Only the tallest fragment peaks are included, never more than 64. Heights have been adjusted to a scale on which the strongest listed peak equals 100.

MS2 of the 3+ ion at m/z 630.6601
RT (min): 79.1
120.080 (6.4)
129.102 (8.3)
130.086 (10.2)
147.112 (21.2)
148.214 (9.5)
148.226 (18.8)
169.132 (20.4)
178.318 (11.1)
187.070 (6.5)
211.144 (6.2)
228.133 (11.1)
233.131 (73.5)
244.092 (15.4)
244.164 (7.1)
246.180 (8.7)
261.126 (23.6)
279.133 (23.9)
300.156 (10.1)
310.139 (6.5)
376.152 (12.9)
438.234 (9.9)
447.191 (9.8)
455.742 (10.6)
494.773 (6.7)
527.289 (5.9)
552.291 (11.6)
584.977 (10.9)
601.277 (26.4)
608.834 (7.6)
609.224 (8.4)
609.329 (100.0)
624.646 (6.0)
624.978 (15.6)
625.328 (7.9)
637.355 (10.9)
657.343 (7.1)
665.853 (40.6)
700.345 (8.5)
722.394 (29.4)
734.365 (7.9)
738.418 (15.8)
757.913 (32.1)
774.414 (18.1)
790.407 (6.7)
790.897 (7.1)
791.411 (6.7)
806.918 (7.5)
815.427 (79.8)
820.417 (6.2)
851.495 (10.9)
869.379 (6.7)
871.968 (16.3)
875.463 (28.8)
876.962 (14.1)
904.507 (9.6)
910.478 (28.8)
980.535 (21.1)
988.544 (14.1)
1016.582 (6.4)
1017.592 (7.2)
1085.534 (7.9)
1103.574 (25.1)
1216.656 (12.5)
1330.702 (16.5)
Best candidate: M(ox)LDALNLDITHYDLVK [near certain, 99%]
Formula: C84H136N20O27S; Calculated mass: 1888.9605 Da; Error: -1.0 ppm; Precursor neutral mass: 1888.958 Da
Explained peaks:
120.080 (6.4) n/a
129.102 (8.3) y1-H2O
130.086 (10.2) y1-NH3
147.112 (21.2) y1
148.214 (9.5) n/a
148.226 (18.8) n/a
169.132 (20.4) n/a
178.318 (11.1) n/a
187.070 (6.5) internal-DA
211.144 (6.2) n/a
228.133 (11.1) internal-LN
233.131 (73.5) a2
244.092 (15.4) n/a
244.164 (7.1) n/a
246.180 (8.7) y2
261.126 (23.6) b2
279.133 (23.9) n/a
300.156 (10.1) internal-LDA
310.139 (6.5) n/a
376.152 (12.9) b3
438.234 (9.9) y7++
447.191 (9.8) b4
455.742 (10.6) n/a
494.773 (6.7) y8++
527.289 (5.9) n/a
552.291 (11.6) y9++
584.977 (10.9) n/a
601.277 (26.4) n/a
608.834 (7.6) y10++
609.224 (8.4) n/a
609.329 (100.0) prec-CH4SO+++
624.646 (6.0) n/a
624.978 (15.6) prec-NH3+++
625.328 (7.9) n/a
637.355 (10.9) y5
657.343 (7.1) y11-NH3++
665.853 (40.6) y11++
700.345 (8.5) n/a
722.394 (29.4) y12++
734.365 (7.9) n/a
738.418 (15.8) n/a
757.913 (32.1) y13++
774.414 (18.1) y6
790.407 (6.7) n/a
790.897 (7.1) n/a
791.411 (6.7) n/a
806.918 (7.5) y14-NH3++
815.427 (79.8) y14++
820.417 (6.2) n/a
851.495 (10.9) n/a
869.379 (6.7) n/a
871.968 (16.3) y15++
875.463 (28.8) y7
876.962 (14.1) n/a
904.507 (9.6) n/a
910.478 (28.8) n/a
980.535 (21.1) n/a
988.544 (14.1) y8
1016.582 (6.4) n/a
1017.592 (7.2) n/a
1085.534 (7.9) n/a
1103.574 (25.1) y9
1216.656 (12.5) y10
1330.702 (16.5) y11

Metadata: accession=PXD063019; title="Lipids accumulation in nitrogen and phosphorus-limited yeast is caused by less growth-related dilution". Species in the dataset: Yarrowia lipolytica and Rhodotorula toruloides. Digestion: trypsin. MS2 fragmentation method: HCD.